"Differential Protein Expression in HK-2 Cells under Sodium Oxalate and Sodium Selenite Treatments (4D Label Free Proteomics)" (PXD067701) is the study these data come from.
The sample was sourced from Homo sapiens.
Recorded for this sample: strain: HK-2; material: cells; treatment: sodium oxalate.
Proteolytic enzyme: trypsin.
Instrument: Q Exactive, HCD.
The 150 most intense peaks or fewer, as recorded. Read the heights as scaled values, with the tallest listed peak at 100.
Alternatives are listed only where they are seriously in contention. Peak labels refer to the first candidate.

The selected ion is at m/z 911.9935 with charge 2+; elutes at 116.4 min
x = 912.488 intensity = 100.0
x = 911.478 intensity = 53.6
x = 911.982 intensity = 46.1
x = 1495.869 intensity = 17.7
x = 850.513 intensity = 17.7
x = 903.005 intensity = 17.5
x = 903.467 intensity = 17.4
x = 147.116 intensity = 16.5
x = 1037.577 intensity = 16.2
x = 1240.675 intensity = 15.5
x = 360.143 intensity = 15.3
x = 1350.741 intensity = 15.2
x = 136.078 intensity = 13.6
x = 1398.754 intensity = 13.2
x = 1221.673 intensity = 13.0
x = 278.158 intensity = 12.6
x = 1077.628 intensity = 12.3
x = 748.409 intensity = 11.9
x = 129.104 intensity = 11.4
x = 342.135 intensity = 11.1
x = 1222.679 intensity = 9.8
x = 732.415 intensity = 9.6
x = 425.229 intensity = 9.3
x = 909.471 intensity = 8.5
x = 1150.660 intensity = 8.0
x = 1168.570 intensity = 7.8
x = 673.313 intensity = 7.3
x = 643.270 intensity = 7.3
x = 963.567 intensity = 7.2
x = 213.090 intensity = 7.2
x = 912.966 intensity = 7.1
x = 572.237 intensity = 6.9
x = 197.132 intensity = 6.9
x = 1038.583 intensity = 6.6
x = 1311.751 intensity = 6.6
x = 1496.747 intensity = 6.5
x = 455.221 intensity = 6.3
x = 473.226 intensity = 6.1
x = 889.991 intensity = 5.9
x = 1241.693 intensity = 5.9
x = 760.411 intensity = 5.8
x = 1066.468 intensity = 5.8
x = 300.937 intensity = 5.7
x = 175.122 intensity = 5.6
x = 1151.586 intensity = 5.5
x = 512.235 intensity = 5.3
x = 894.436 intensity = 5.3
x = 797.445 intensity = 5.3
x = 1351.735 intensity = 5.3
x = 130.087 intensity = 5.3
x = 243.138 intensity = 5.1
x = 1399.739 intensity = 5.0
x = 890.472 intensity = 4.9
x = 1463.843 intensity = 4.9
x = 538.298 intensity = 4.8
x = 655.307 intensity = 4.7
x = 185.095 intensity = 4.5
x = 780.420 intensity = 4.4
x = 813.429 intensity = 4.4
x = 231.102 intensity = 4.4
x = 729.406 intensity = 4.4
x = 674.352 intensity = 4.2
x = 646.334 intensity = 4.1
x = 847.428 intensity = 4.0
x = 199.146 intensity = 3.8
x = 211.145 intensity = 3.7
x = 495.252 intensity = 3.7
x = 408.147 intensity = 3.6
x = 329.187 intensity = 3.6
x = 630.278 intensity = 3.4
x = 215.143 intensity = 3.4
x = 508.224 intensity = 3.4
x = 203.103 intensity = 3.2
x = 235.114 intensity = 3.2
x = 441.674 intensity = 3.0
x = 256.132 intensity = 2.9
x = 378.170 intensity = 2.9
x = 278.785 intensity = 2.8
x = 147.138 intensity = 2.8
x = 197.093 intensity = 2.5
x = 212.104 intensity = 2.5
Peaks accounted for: {"129.104": "y1-H2O", "130.087": "y1-NH3", "147.116": "y1", "203.103": "a2", "213.090": "b2-H2O", "231.102": "b2", "278.158": "y2", "342.135": "b3-H2O", "360.143": "b3", "425.229": "y3", "455.221": "b4-H2O", "473.226": "b4", "538.298": "y4", "655.307": "b6-H2O", "673.313": "b6", "732.415": "y12^2", "780.420": "y6", "903.467": "precursor-NH3^2", "909.471": "y7", "911.982": "precursor^2", "912.488": "precursor^2+i", "1037.577": "y8", "1038.583": "y8+i", "1150.660": "y9", "1221.673": "y10", "1222.679": "y10+i", "1350.741": "y11", "1351.735": "y11+i", "1398.754": "b12", "1463.843": "y12"}
Candidates:
1. ETEIEALKEELLFMK | 0.99
PTMs: none
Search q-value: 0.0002
Precursor neutral mass: 1821.972 Da
Termini: one end was not made by the enzyme
Residues the ladder does not order: E1-T2, E10-L11